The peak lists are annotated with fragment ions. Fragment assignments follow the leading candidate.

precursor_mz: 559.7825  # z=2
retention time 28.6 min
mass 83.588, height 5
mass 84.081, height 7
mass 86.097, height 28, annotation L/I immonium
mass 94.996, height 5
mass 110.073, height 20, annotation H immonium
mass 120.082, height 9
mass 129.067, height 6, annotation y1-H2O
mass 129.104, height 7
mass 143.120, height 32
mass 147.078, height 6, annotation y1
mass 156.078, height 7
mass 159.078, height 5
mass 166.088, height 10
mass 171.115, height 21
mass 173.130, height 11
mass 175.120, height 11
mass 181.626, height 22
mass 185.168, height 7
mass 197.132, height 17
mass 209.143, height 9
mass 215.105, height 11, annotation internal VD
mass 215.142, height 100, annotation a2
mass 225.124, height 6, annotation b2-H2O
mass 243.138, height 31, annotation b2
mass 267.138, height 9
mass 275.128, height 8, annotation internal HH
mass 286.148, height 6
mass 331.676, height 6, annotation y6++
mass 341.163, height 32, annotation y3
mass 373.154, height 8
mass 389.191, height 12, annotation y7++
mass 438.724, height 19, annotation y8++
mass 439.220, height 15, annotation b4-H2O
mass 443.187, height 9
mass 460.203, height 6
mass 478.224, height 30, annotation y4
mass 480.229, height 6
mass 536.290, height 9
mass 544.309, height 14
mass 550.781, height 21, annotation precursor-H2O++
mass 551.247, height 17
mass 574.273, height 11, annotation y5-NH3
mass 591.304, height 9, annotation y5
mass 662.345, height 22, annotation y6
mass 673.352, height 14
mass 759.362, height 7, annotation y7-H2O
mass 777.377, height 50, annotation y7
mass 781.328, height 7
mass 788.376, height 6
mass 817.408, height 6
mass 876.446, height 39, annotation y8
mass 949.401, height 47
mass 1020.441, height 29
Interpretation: EIVDAIHHGQ
Certainty: very strong, 99%
Theoretical neutral mass: 1117.5516 Da | Bonds covered: 7 of 9 | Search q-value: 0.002 | Precursor neutral mass: 1117.550 Da | Termini: one end was not made by the enzyme

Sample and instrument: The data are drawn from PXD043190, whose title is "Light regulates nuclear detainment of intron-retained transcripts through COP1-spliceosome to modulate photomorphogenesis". The origin of the sample is Arabidopsis thaliana. Conditions of this sample: genotype: DCS3 overexpression (HA tag); treatment: immunoprecipitation bait DCS3 (HA tag). Protease for the digest: trypsin. For these measurements the instrument was Orbitrap Fusion and fragmentation was done by HCD.